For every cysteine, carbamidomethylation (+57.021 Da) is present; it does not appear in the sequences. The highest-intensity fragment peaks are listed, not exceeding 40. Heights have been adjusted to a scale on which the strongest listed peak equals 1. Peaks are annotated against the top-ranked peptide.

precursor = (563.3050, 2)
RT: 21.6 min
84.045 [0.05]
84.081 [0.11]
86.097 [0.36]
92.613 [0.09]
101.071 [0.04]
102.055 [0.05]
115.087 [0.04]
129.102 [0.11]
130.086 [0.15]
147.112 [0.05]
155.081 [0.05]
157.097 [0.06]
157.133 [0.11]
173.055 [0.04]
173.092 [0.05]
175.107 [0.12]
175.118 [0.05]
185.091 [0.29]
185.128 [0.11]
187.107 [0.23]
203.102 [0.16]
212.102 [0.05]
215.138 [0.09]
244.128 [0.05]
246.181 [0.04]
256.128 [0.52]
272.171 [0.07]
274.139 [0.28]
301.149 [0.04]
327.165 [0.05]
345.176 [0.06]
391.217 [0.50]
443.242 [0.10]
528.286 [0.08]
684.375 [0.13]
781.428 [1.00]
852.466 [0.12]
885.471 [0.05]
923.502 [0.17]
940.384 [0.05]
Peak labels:
mz,ion
175.118,y1
272.171,y2
528.286,y4
684.375,y6
781.428,y7
391.217,y7(2+)
852.466,y8
923.502,y9
203.102,b2
274.139,b3
345.176,b4
185.091,b2-H2O
256.128,b3-H2O
327.165,b4-H2O
175.107,a2
129.102,internal GV-CO
155.081,internal PG
157.097,internal GV
173.092,internal TA
244.128,internal TAA
84.045,Imm-Q-NH3
101.071,Imm-Q
Rank 1: TTAAPGVQQPR
Match confidence: 0.99
Modified residues: none | Molecular formula: C47H80N16O16 | Calculated mass: 1124.5938 Da | Error: +1.4 ppm | Intensity explained: 69% | Bonds covered: 7 of 10 | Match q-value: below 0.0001 | Protein match: Thyroxine-binding globulin (LOC115573568, A0A671VGV1) | Location: 68-78 | Organism: Sparus aurata | Residues the ladder does not order: G6-V7

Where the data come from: Sample organism: Sparus aurata. Sample details: material: skin mucus; treatment: hypoxia. Enzyme: trypsin. Analysis was carried out on Q Exactive.